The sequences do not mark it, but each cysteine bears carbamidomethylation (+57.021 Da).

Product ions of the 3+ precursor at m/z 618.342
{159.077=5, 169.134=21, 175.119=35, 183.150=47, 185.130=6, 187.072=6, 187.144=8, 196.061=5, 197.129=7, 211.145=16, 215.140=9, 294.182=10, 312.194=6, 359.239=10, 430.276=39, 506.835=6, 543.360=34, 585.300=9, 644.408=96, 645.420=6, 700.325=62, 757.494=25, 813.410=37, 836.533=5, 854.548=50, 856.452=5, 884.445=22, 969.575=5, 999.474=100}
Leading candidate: DARLEDLADPLTLALAR
Chance of being right: 0.99
Theoretical neutral mass: 1852.0054 Da
Explained intensity: 95%
Backbone bonds with an ion: 12 of 16
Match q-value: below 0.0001
Neutral mass: 1852.004 Da
Identified fragments: 159.077 = a2, 175.119 = y1, 183.150 = internal-PL-CO, 185.130 = internal-LA, 187.072 = b2, 187.144 = internal-LT-CO, 197.129 = internal-LT-H2O, 211.145 = internal-PL, 215.140 = internal-LT, 294.182 = internal-PLT-H2O, 312.194 = internal-PLT, 359.239 = y3, 430.276 = y4, 543.360 = y5, 585.300 = b5, 644.408 = y6, 700.325 = b6, 757.494 = y7, 813.410 = b7, 836.533 = y8-H2O, 854.548 = y8, 856.452 = a8, 884.445 = b8, 969.575 = y9, 999.474 = b9

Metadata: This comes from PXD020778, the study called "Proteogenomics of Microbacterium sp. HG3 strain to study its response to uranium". The sample under study is from Microbacterium sp. Experimental condition: strain: HG3. Proteolysis: trypsin. The instrument used was Q Exactive HF.